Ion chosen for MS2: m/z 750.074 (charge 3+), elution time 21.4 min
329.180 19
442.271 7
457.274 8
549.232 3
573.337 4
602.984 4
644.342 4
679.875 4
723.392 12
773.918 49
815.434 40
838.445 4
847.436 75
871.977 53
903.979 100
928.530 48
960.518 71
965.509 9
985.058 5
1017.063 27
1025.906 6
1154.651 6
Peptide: NTLLIM(ox)TSNVGSSVIEKGGRR (high)
Calculated mass: 2247.2005 Da; Intensity explained: 83%; Bond coverage: 7 of 20; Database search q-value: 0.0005; Precursor neutral mass: 2247.200 Da
Ions assigned:
903.979	y17++
847.436	y16++
960.518	y18++
871.977	y17-CH4SO++
773.918	y15++
815.434	y16-CH4SO++
1017.063	y19++
329.180	b3+
723.392	y14++
442.271	b4+
985.058	y19-CH4SO++
679.875	y13++

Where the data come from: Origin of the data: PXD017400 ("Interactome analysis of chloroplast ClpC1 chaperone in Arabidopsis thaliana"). organism=Arabidopsis thaliana. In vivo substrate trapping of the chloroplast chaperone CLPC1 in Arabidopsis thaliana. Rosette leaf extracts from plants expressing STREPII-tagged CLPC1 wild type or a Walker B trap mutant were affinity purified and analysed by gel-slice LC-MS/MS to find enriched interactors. Recorded for this sample: material: rosette leaf, StrepTactin affinity eluate. Cleavage enzyme: trypsin. Run on Q Exactive.